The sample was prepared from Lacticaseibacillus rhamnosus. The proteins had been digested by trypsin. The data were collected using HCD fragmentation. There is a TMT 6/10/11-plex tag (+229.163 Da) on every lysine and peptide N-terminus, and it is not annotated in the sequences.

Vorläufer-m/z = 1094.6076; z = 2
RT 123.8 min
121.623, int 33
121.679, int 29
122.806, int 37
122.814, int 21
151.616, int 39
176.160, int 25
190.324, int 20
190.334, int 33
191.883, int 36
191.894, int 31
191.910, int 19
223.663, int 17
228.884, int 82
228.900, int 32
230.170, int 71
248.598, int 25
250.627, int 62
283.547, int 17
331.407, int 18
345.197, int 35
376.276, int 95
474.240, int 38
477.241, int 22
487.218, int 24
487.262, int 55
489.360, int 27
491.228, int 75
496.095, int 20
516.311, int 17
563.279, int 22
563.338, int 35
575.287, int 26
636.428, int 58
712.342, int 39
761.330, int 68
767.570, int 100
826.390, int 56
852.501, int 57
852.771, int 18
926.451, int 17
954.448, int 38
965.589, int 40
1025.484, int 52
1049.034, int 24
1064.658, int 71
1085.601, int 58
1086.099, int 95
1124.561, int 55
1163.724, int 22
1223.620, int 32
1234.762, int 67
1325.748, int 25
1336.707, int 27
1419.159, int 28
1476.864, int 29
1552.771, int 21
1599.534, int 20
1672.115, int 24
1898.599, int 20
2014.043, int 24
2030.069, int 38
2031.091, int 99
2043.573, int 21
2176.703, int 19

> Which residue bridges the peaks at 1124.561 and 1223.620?
Here the gap is 99.059, a match for valine (V) with its residue mass of 99.068.

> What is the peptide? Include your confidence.
DETHNQAVVLSEFLK (0.99)

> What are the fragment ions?
376.276 → y1
1086.099 → precursor-17^2
1064.658 → y7
230.170 → cleaved tag
1234.762 → y9
636.428 → y3
1085.601 → precursor-18^2
852.501 → y5
826.390 → b5
1124.561 → b8
1025.484 → b7
965.589 → y6
712.342 → b4
474.240 → b2
954.448 → b6
345.197 → b1
1223.620 → b9
1476.864 → y11
1336.707 → b10
489.360 → y2
575.287 → b3
1163.724 → y8
1552.771 → b12
926.451 → a6